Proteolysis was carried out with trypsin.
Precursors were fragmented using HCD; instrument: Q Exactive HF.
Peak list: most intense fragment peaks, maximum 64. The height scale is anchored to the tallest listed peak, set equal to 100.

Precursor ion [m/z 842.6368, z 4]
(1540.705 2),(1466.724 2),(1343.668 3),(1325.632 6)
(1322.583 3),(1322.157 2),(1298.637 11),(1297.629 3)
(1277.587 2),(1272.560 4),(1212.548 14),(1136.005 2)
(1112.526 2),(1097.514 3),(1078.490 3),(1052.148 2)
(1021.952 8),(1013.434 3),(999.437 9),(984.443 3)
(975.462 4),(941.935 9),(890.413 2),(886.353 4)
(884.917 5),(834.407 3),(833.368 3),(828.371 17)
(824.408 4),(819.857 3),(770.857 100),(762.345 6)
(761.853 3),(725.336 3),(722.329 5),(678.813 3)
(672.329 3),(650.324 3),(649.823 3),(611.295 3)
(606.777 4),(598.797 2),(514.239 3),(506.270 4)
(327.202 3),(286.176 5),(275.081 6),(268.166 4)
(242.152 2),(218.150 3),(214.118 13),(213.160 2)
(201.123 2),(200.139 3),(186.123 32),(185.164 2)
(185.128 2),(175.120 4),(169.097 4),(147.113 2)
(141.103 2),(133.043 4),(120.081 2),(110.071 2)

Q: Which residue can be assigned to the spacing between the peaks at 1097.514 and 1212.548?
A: The residue matching the gap of 115.034 is aspartate (D), residue mass 115.027.

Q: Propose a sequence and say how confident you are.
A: NVLTC[Carbamidomethyl]HVC[Carbamidomethyl]LDIC[Carbamidomethyl]NIDPSC[Carbamidomethyl]GFGSWRPSFR
Reliability: secure, 99%

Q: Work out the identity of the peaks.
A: [(175.120, "y1"), (506.270, "y4"), (598.797, "y10^2+"), (678.813, "y11^2+"), (722.329, "y12^2+"), (1540.705, "y13"), (770.857, "y13^2+"), (514.239, "y13^3+"), (828.371, "y14^2+"), (884.917, "y15^2+"), (941.935, "y16^2+"), (1021.952, "y17^2+"), (1078.490, "y18^2+"), (1136.005, "y19^2+"), (1272.560, "y21^2+"), (1052.148, "y26^3+"), (214.118, "b2"), (327.202, "b3"), (725.336, "b6"), (824.408, "b7"), (984.443, "b8"), (1097.514, "b9"), (1212.548, "b10"), (606.777, "b10^2+"), (1325.632, "b11"), (761.853, "y13-18^2+"), (762.345, "y13-17^2+"), (819.857, "y14-17^2+"), (1013.434, "y17-17^2+"), (186.123, "a2"), (1297.629, "a11"), (185.164, "VL-28 internal"), (213.160, "VL internal"), (275.081, "C[Carbamidomethyl]N internal"), (110.071, "H immonium"), (120.081, "F immonium"), (133.043, "C(cam) immonium")]